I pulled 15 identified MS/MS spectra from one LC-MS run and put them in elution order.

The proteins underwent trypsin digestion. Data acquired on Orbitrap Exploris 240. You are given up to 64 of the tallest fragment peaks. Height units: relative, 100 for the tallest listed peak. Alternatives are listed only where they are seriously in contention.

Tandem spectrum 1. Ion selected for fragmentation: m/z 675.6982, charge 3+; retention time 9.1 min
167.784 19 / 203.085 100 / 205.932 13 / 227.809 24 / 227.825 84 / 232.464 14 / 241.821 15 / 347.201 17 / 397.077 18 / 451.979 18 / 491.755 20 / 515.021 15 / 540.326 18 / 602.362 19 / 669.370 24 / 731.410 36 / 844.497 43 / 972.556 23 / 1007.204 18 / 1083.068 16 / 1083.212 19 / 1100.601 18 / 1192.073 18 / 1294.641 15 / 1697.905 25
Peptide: ARQLAEQQGAQIETQVVR (0.90)
Modified residues: none; Observed mass: 2024.073 Da; Order not shown by the fragments: A1-A5, T14-R18
Fragment assignments:
b9++: 491.76
b5: 540.33
y5: 602.36
b6: 669.37
y6: 731.41
y7: 844.50
y8: 972.56
y10: 1100.60

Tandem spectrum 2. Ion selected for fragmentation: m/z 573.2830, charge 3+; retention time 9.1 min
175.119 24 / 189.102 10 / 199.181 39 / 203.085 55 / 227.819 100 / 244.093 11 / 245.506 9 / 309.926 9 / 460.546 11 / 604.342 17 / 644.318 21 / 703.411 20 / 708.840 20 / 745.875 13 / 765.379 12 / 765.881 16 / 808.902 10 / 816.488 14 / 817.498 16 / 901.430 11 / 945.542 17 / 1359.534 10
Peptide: TSLENEEVRDQLER (0.90)
Modified residues: none; Observed mass: 1716.827 Da; Order not shown by the fragments: N5-E13
Fragment assignments:
y1: 175.12
y10++: 644.32
y11++: 708.84
y12++: 765.38
y12++ M+1: 765.88
y13++: 808.90
Looks chimeric with: LIDQSSQEIVETAKR [z=3] - y5 604.34, y6 703.41, y7 816.49, b8 901.43, y8 945.54

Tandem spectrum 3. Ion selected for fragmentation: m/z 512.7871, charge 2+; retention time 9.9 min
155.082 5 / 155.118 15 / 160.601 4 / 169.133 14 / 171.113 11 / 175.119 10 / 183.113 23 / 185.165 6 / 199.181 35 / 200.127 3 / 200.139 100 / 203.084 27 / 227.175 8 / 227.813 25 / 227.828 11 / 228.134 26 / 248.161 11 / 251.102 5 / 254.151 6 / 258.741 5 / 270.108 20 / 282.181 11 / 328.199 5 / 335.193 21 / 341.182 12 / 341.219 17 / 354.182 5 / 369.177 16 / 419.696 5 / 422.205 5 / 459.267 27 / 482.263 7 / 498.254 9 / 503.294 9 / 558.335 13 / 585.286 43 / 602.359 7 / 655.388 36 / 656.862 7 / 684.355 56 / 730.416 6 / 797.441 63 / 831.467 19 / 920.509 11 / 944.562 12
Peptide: NLLVSYSTK (0.99)
Modified residues: none; Observed mass: 1023.560 Da; Order not shown by the fragments: N1-L2, T8-K9
Fragment assignments:
internal LL-CO: 199.18
a2: 200.14
internal LL: 227.18
b2: 228.13
y2: 248.16
internal SY: 251.10
y3: 335.19
b3: 341.22
y4: 498.25
y5: 585.29
y6: 684.36
y7: 797.44

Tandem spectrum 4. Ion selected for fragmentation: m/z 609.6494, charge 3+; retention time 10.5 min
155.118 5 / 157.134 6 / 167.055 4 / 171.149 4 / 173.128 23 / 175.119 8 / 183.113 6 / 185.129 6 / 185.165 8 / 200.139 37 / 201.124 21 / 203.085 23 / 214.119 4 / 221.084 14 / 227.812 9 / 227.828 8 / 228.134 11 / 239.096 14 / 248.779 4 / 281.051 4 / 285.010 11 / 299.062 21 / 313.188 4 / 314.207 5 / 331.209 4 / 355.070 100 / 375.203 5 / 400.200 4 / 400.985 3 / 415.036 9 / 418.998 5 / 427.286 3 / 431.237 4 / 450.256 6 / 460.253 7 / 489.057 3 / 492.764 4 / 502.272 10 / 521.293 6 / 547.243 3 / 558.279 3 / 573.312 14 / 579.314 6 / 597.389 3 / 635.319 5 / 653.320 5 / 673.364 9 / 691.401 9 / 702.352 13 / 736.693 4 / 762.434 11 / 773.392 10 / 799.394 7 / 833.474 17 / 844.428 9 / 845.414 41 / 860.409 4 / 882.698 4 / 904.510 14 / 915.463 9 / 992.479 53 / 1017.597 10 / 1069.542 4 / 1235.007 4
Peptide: EQIQTAQLAAAEAAANAR (0.90)
Modified residues: none; Observed mass: 1825.926 Da; Order not shown by the fragments: E1-Q7, A15-A17
Fragment assignments:
y1: 175.12
y4: 431.24
y5: 502.27
y6: 573.31
b6-H2O: 653.32
y7: 702.35
y8: 773.39
b7: 799.39
y9: 844.43
y10: 915.46

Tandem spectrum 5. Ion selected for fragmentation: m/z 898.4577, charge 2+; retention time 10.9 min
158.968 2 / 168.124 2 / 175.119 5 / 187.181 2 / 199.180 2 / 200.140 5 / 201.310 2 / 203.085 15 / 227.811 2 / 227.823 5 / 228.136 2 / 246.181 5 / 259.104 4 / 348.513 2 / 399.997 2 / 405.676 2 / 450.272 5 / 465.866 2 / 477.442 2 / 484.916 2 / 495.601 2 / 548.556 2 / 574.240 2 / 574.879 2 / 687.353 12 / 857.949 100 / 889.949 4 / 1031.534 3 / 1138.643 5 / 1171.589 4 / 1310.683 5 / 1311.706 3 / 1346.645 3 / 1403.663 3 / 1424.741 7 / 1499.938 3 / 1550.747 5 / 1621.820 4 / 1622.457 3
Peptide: GSNLNGDTGRNIFGFVK (0.90)
Modified residues: none; Observed mass: 1794.901 Da; Order not shown by the fragments: G1-N3, G6-D7, T8-F13, V16-K17
Fragment assignments:
y2: 246.18
b3: 259.10
y4: 450.27
parent-NH3++: 889.95
y10: 1138.64
y12: 1310.68
b13: 1346.65
b14: 1403.66
y13: 1424.74
b15: 1550.75

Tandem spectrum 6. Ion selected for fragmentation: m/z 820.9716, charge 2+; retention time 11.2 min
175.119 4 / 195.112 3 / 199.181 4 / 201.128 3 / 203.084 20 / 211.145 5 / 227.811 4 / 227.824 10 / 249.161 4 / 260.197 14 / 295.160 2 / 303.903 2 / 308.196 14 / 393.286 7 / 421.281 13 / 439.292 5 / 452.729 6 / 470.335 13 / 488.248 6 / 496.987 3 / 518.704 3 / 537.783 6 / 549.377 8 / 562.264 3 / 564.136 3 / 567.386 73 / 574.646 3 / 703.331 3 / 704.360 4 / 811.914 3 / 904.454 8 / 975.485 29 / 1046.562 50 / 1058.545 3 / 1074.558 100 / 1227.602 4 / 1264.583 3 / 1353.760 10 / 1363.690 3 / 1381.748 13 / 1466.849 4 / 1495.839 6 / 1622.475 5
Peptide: RVEINYEAVPPLLK (0.90)
Modified residues: none; Observed mass: 1639.929 Da; Order not shown by the fragments: R1-E7, P11-L12, L13-K14
Fragment assignments:
internal PP: 195.11
internal PL: 211.15
y2: 260.20
internal PPL: 308.20
internal PPLL: 421.28
b7++: 452.73
y4: 470.34
b8++: 488.25
b9++: 537.78
y5: 567.39
b7: 904.45
b8: 975.49
a9: 1046.56
b9: 1074.56
a12: 1353.76
b12: 1381.75

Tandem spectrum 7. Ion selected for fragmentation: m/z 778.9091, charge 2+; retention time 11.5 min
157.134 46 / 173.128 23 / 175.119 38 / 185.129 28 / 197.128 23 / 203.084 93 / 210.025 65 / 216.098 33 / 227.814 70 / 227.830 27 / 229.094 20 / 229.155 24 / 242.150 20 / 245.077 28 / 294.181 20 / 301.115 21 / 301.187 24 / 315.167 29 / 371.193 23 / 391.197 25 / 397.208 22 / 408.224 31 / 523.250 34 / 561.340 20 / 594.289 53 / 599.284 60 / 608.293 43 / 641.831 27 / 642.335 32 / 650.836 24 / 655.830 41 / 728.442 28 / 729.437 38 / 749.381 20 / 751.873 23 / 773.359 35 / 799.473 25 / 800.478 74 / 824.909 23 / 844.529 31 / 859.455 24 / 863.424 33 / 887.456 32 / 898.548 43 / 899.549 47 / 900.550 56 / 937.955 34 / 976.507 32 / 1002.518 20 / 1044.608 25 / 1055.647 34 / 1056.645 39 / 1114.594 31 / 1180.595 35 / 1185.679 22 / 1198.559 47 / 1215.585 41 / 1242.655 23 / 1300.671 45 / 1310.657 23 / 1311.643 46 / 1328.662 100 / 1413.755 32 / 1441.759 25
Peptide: QSVQIAMRDEGLIP (0.90)
Modified residues: none; Observed mass: 1555.804 Da; Order not shown by the fragments: Q1-S2, I5-G11
Fragment assignments:
b2: 216.10
y2: 229.16
b3: 315.17
b11-H2O++: 599.28
b11++: 608.29
b12-H2O++: 655.83
y10: 1114.59
b11-NH3: 1198.56
b11: 1215.59
y11: 1242.66
a12: 1300.67
b12-H2O: 1310.66
b12-NH3: 1311.64
b12: 1328.66
a13: 1413.76
b13: 1441.76
Looks chimeric with: AAVEEGVVAGGGVALVR [z=2] - y1 175.12, b3 242.15, b4 371.19, y8 728.44, y10 898.55

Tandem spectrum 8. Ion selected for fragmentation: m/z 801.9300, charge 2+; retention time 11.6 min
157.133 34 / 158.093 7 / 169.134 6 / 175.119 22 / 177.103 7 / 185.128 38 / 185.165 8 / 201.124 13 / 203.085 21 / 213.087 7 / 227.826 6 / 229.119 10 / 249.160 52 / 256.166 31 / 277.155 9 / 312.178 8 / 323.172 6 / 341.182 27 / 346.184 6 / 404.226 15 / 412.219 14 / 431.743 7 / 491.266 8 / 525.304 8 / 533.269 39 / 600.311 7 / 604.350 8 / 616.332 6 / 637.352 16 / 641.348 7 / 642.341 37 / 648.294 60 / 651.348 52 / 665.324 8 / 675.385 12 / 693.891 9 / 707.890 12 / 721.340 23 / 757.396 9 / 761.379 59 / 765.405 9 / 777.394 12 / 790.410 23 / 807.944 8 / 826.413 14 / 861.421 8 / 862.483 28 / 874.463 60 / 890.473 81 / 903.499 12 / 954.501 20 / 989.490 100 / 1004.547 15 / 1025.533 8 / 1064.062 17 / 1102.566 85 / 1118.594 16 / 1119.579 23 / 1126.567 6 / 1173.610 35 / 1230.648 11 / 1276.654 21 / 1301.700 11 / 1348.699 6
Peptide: ALAAGTNTLDALNMVK (0.99)
Modified residues: none; Observed mass: 1601.845 Da; Order not shown by the fragments: A1-L2, G5-T6, N13-K16
Fragment assignments:
a2: 157.13
b2: 185.13
b3: 256.17
y4: 491.27
y5: 604.35
y6: 675.39
y7: 790.41
y8: 903.50
y9: 1004.55
y10: 1118.59
y12: 1276.65
Looks chimeric with: YITDRQLPDKAIDLIDEAASR [z=3] - y1 175.12, b2 277.16, y4 404.23, y5 533.27, y6 648.29, y7 761.38, b6 777.39, y8 874.46, b7 890.47, y9 989.49, y11 1173.61, b10 1230.65, y12 1301.70

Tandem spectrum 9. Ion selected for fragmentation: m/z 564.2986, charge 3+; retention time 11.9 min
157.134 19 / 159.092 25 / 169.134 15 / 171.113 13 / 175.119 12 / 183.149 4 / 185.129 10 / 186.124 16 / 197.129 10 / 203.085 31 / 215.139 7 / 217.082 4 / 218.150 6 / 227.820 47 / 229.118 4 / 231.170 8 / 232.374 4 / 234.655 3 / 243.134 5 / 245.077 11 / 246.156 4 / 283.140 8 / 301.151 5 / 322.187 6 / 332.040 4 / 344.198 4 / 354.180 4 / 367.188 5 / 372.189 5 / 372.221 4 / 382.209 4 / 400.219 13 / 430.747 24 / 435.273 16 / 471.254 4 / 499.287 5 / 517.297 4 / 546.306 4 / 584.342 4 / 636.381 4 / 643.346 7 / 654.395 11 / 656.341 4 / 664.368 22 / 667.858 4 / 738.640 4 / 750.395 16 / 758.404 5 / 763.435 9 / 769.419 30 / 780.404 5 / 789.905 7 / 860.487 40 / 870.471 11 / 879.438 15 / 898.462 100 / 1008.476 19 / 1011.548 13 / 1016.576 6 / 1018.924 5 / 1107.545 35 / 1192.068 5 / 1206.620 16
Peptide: LADGKVVEEWELFR (0.99)
Modified residues: none; Observed mass: 1689.874 Da; Order not shown by the fragments: L1-A2, D3-G4, W10-E11
Fragment assignments:
a2: 157.13
W immonium: 159.09
y1: 175.12
b2: 185.13
internal DGK: 301.15
y2: 322.19
y5-NH3++: 367.19
internal ADGK: 372.19
internal DGKV: 400.22
y3: 435.27
b9++: 471.25
y4-H2O: 546.31
b6: 584.34
y10++: 667.86
y5: 750.40
y13-H2O++: 780.40
y6: 879.44
y7: 1008.48
y8: 1107.55
y9: 1206.62

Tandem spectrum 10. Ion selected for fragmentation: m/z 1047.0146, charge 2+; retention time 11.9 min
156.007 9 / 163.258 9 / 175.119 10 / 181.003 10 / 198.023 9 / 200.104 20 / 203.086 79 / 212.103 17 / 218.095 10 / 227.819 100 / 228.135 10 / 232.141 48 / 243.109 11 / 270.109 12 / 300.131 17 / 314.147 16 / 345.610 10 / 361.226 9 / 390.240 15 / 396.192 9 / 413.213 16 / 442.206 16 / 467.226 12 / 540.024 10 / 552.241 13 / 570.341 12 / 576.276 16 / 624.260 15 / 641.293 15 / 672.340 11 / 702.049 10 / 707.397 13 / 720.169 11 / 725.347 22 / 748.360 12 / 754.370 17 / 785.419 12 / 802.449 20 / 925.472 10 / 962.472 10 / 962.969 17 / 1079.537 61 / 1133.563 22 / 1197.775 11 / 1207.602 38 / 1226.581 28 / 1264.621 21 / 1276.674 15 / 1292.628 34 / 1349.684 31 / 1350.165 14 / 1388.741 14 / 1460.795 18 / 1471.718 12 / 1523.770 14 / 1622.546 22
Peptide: NPDGSVALIM(ox)PGSITFDTNK (0.90)
Modified residues: oxidation on M10; Observed mass: 2092.015 Da; Order not shown by the fragments: N1-P2, D3-V6, P11-G12, S13-I14, T15-K20
Fragment assignments:
b2: 212.10
b6-H2O: 552.24
b7-NH3: 624.26
b7: 641.29
y6: 725.35
b8: 754.37
y8: 925.47
y10: 1079.54
y11: 1226.58
y13-CH4SO: 1388.74
y14: 1523.77

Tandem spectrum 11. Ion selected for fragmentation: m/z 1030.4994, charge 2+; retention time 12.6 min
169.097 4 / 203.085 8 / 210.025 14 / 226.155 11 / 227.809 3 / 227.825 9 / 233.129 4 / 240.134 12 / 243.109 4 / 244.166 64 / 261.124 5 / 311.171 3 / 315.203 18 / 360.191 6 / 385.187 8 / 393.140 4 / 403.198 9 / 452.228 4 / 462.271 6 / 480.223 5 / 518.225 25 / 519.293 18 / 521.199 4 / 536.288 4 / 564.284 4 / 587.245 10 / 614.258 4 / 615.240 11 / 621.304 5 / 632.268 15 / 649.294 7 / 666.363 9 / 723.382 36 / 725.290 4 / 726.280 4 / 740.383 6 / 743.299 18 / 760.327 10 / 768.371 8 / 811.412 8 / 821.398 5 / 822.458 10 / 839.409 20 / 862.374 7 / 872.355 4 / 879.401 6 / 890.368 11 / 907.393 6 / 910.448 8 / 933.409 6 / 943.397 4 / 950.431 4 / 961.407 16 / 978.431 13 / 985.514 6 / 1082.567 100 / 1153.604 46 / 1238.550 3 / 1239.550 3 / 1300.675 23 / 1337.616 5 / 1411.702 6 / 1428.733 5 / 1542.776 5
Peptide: (pyro)-QKYDNQFAPYVGFGFAPK (0.99)
Modified residues: cyclisation to pyroglutamate on the N-terminus; Observed mass: 2058.984 Da; Order not shown by the fragments: Q1-K2, P17-K18
Fragment assignments:
internal AP: 169.10
y2-H2O: 226.16
internal PY-CO: 233.13
b2: 240.13
internal NQ: 243.11
y2: 244.17
internal PY: 261.12
y3: 315.20
internal PYV: 360.19
b3-H2O: 385.19
internal YDN: 393.14
b3: 403.20
y4: 462.27
b4: 518.23
y5: 519.29
internal YDNQ: 521.20
internal PYVGF: 564.28
b5-H2O: 614.26
b5-NH3: 615.24
internal PYVGFG: 621.30
b5: 632.27
y6: 666.36
y7: 723.38
b6-NH3: 743.30
b6: 760.33
y8: 822.46
a7: 879.40
b7-NH3: 890.37
b7: 907.39
a8: 950.43
b8-NH3: 961.41
b8: 978.43
y9: 985.51
y10: 1082.57
y11: 1153.60
b10: 1238.55
b10 M+1: 1239.55
y12: 1300.68
b11: 1337.62
y13-NH3: 1411.70
y13: 1428.73
y14: 1542.78

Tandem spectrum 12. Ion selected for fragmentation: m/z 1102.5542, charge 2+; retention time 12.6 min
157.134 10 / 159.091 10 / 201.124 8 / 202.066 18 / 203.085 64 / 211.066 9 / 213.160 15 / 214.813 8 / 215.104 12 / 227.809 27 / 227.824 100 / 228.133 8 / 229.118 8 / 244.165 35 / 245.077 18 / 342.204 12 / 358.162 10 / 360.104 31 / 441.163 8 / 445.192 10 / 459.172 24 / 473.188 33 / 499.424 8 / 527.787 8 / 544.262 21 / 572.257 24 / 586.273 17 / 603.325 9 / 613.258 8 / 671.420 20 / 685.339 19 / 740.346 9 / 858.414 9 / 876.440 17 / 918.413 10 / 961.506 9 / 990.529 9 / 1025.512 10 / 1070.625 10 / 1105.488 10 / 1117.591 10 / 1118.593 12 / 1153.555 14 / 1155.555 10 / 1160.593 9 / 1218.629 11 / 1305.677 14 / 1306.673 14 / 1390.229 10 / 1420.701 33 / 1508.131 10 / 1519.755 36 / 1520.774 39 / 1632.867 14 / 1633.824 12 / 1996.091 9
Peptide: VDEDLIVDSTGALEFQEVPK (0.99)
Modified residues: none; Observed mass: 2203.094 Da; Order not shown by the fragments: V1-D2, E3-D4, G11-L13, E14-V18, P19-K20
Fragment assignments:
b2: 215.10
y2: 244.17
internal DLI: 342.20
internal EDL: 358.16
internal DED: 360.10
b4-H2O: 441.16
b4: 459.17
internal DEDL: 473.19
a5: 544.26
b5: 572.26
b6: 685.34
y7: 876.44
y10: 1117.59
y10 M+1: 1118.59
y11: 1218.63
y12: 1305.68
y12 M+1: 1306.67
y13: 1420.70
y14: 1519.76
y15: 1632.87

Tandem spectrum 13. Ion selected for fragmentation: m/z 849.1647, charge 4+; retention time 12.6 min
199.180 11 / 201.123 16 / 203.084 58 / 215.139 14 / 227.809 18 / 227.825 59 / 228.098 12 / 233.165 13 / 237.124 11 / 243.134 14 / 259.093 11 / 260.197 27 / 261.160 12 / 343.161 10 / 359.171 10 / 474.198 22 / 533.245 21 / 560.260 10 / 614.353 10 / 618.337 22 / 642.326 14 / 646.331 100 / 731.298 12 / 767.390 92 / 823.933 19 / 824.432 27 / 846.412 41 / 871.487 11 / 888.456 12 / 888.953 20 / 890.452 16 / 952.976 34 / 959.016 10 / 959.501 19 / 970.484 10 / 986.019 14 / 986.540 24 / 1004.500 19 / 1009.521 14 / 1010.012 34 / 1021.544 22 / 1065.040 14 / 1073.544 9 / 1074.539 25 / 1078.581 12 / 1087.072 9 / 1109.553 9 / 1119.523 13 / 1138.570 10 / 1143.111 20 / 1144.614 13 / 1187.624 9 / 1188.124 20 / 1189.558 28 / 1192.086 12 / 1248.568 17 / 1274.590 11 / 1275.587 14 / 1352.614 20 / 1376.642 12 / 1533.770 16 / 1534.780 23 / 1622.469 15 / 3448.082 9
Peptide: DRFNLPFNDEQLEELPFYRPGENSPELK (0.90)
Modified residues: none; Observed mass: 3392.630 Da; Order not shown by the fragments: D1-N4, P6-F7, P16-R19, P20-E26, L27-K28
Fragment assignments:
y2: 260.20
internal PFN: 359.17
internal PFND: 474.20
b4: 533.25
b9++: 560.26
a5: 618.34
b5: 646.33
internal PFNDEQ: 731.30
y13++: 767.39
y14++: 823.93
y14++ M+1: 824.43
y15++: 888.46
y15++ M+1: 888.95
b7: 890.45
y16++: 952.98
y9: 970.48
b8: 1004.50
y17++: 1009.52
y18-NH3++: 1065.04
y18++: 1073.54
y10-NH3: 1109.55
b9: 1119.52
b10: 1248.57
y13: 1533.77
y13 M+1: 1534.78

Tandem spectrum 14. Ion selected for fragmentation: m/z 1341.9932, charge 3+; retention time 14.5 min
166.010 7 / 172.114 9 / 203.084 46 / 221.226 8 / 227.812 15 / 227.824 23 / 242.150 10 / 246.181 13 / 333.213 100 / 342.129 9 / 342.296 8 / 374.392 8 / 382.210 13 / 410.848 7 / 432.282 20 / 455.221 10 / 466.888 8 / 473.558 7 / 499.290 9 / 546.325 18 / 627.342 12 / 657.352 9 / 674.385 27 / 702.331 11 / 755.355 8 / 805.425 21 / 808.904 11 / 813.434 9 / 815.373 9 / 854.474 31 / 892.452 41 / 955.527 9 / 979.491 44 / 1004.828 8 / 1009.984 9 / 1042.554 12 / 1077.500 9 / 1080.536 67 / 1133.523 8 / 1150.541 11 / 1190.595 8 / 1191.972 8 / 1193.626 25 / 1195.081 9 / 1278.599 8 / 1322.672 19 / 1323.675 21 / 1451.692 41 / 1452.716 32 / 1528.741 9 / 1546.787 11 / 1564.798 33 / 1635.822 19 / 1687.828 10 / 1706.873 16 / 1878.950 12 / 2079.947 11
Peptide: LQSAVQNLTSSSNSQAASLEETAAALEEITSSMQNVSVK (0.99)
Modified residues: none; Protein: Chemotaxis protein (F2N06_08050, A0A6C7UQG0); Observed mass: 4022.958 Da; Order not shown by the fragments: L1-Q2, S3-V5, N7-L8, S11-A17, S18-E21, T22-A23, L26-E27, V38-K39
Fragment assignments:
b2: 242.15
y2: 246.18
y3: 333.21
b4-H2O: 382.21
y4: 432.28
b5: 499.29
y5: 546.33
b6: 627.34
y6-NH3: 657.35
y6: 674.39
y7: 805.43
b8: 854.47
y8: 892.45
b9: 955.53
y9: 979.49
b10: 1042.55
y10: 1080.54
y11: 1193.63
y12: 1322.67
y12 M+1: 1323.68
y14-H2O: 1546.79
y14: 1564.80
y15: 1635.82
b17: 1687.83
y16: 1706.87
y18: 1878.95

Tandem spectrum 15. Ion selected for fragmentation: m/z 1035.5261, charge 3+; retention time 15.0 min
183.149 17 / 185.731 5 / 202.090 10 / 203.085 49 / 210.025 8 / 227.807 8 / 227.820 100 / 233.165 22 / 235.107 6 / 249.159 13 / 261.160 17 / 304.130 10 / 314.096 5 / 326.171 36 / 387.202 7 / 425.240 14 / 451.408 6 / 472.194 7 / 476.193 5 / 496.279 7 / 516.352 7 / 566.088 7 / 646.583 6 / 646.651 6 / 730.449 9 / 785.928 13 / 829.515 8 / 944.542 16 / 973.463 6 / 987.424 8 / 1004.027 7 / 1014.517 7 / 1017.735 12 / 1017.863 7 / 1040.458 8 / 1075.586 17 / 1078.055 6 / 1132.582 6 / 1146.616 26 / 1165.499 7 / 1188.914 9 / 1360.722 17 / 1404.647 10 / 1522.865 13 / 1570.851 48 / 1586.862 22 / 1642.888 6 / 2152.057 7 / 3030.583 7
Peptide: IFSGTGGYM(ox)GLSFSIPIDVAMDVVDQLKK (0.90)
Modified residues: oxidation on M9; Observed mass: 3103.556 Da; Order not shown by the fragments: I1-F2, S3-G10, L11-I15, P16-I17, D18-V19, V24-D25, Q26-K29
Fragment assignments:
a2: 233.17
b2: 261.16
internal PID: 326.17
b4-H2O: 387.20
internal PIDV: 425.24
internal PIDVA: 496.28
y4: 516.35
y6: 730.45
y14++: 785.93
y7: 829.52
y8: 944.54
b10: 987.42
y9: 1075.59
y10: 1146.62
y12: 1360.72
y14: 1570.85